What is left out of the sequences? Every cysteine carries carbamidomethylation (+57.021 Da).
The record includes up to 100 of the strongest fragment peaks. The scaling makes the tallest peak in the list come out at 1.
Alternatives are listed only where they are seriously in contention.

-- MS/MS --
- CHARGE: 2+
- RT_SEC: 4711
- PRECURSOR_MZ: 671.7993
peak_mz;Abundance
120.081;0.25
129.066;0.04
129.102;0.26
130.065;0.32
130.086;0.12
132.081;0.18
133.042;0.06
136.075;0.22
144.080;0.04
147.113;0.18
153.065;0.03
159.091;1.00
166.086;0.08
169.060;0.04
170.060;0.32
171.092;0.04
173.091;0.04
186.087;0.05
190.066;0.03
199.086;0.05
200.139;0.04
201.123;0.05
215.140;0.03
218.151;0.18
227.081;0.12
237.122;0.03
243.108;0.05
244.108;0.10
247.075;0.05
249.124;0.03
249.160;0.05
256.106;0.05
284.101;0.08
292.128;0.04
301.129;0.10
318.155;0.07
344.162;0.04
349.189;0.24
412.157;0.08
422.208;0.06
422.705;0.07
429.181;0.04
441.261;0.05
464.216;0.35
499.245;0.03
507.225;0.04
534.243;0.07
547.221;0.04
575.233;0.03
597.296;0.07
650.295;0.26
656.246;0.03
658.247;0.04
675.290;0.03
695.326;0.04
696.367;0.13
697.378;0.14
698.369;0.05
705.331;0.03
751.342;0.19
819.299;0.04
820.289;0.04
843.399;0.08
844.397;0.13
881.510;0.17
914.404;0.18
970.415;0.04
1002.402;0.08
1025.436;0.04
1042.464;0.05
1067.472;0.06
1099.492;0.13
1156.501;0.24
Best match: WGGQYTWDMAK
Chance of being right: 99%
Close rivals: -
Calculated mass: 1341.5812 Da | Protein match: Fibrinogen beta chain (FGB, P02675) | Peptide ends: one end was not made by the enzyme | Order taken from the database: none
Peak identities:
- 129.102: y1-H2O
- 130.086: y1-NH3
- 136.075: imm. Y
- 147.113: y1
- 159.091: imm. W
- 186.087: internal GQ
- 200.139: y2-H2O
- 201.123: y2-NH3
- 218.151: y2
- 243.108: internal GGQ
- 244.108: b2
- 247.075: internal DM
- 292.128: internal QY
- 301.129: b3
- 349.189: y3
- 412.157: b4-NH3
- 464.216: y4
- 650.295: y5
- 675.290: b6-H2O
- 751.342: y6
- 914.404: y7
- 1025.436: y8-NH3
- 1042.464: y8
- 1099.492: y9
- 1156.501: y10

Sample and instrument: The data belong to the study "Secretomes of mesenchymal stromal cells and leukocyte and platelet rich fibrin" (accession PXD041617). The sample was taken from Homo sapiens. Experimental condition: material: L-PRF conditioned medium; extract: conditioned medium, 3 kDa ultrafiltration. Protease used: trypsin. The spectra come from LTQ Orbitrap Elite, and fragmentation was by HCD.